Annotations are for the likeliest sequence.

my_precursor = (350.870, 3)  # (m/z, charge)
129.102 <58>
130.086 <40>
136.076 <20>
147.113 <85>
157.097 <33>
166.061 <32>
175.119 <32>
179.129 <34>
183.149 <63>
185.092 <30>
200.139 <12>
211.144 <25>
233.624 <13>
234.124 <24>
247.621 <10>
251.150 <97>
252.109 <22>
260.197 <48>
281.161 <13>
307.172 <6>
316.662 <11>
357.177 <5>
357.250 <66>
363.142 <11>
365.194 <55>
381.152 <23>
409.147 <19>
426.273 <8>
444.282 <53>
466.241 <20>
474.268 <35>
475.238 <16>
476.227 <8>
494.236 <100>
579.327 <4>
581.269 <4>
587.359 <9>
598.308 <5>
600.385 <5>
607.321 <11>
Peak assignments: 147.11 y1 +K, 260.20 y2 +L, 357.25 y3 +P, 179.13 y3++, 444.28 y4 +S, 251.15 b2 +IH, 365.19 b3 +N, 494.24 b4 +E, 247.62 b4++, 607.32 b5 +L, 129.10 y1-H2O, 130.09 y1-NH3, 426.27 y4-H2O, 476.23 b4-H2O, 466.24 a4, 579.33 a5, 157.10 int(SP-CO), 183.15 int(PL-CO), 185.09 int(SP), 211.14 int(PL), 252.11 int(HN), 357.18 int(NEL), 363.14 int(HNE-H2O), 381.15 int(HNE)
Likeliest peptide: IHNELSPLK, probability 0.99
Mods: none; Elemental formula: C47H79N13O14; Bonds covered: 7 of 8; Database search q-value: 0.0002; Source protein: Phosphatidylinositol 4-kinase alpha (PI4KA, P42356); Observed mass: 1049.588 Da

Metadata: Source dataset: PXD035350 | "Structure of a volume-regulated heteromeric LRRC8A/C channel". Organisms in this study: Homo sapiens and Mus musculus. Proteolysis: trypsin. The experiment used Orbitrap Exploris 480 as its mass spectrometer.